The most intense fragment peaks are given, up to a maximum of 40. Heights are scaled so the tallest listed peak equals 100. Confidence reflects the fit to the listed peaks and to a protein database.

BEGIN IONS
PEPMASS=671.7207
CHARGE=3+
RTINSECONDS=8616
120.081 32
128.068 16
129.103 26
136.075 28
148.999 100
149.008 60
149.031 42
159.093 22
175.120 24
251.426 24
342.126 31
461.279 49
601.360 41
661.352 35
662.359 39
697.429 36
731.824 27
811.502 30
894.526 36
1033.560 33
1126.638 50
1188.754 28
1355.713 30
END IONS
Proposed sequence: K(cm)LSTLPITVDILAETGVGK (confidence 30%)
Observed mass: 2012.140 Da
Ion assignments: 129.103 y1-H2O; 461.279 y5; 601.360 b5; 661.352 y7; 811.502 b7; 894.526 b8-H2O; 1126.638 b10

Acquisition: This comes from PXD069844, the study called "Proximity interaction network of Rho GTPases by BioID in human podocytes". The sample was taken from Homo sapiens. The sample: material: immortalized podocytes, streptavidin pulldown; treatment: BioID bait Rac1; genotype: wild type. Proteins were subjected to digestion with trypsin. Spectrometer: Orbitrap Fusion.